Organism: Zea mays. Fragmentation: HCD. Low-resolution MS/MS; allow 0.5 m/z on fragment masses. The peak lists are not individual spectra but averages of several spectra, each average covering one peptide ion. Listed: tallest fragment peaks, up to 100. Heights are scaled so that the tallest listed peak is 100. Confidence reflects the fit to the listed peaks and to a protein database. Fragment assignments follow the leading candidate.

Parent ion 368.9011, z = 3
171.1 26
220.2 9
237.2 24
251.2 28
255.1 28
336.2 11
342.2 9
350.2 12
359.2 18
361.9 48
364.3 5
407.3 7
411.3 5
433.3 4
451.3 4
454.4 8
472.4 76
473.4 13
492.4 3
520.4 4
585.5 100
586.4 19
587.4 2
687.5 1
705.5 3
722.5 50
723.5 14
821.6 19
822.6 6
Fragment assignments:
| m/z | ion |
|---|---|
| 359.2 | y3 |
| 472.4 | y4 |
| 585.5 | y5 |
| 722.5 | y6 |
| 361.9 | y6(2+) |
| 821.6 | y7 |
| 411.3 | y7(2+) |
| 520.4 | b5 |
| 255.1 | y2-17 |
| 342.2 | y3-17 |
| 454.4 | y4-18 |
| 705.5 | y6-17 |
| 473.4 | y4 isotope |
| 586.4 | y5 isotope |
| 723.5 | y6 isotope |
| 822.6 | y7 isotope |
Peptide candidates:
- IAVVHLLSPR [confident]
Modifications: none | Calculated mass: 1103.6815 Da | Intensity explained: 76% | Bond coverage: 5 of 9